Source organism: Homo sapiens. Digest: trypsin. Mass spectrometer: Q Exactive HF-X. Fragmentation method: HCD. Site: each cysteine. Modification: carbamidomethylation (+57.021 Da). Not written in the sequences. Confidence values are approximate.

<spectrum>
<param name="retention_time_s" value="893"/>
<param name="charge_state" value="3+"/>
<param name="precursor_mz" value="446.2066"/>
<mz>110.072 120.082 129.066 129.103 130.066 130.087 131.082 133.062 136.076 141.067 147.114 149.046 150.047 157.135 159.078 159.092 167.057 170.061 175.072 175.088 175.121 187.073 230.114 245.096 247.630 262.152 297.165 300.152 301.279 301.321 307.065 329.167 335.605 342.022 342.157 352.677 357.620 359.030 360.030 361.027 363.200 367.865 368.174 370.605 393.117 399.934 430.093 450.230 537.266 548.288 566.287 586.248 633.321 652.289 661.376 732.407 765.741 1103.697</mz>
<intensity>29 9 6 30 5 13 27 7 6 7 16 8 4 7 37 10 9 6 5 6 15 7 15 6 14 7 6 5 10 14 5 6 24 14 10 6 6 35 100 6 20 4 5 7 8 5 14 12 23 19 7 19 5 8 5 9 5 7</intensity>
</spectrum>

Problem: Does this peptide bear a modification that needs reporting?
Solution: Yes, list oxidation on M5.

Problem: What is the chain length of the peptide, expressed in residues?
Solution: 12 amino acid residues.

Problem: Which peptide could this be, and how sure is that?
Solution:
1. GFHPM(+15.99)VDSSTSR (0.99)

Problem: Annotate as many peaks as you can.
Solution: y1 at 175.121; y2 at 262.152; y3 at 363.200; y4 at 450.230; y5 at 537.266; y6 at 652.289; b3 at 342.157; b5 at 586.248; imm. H at 110.072; imm. F at 120.082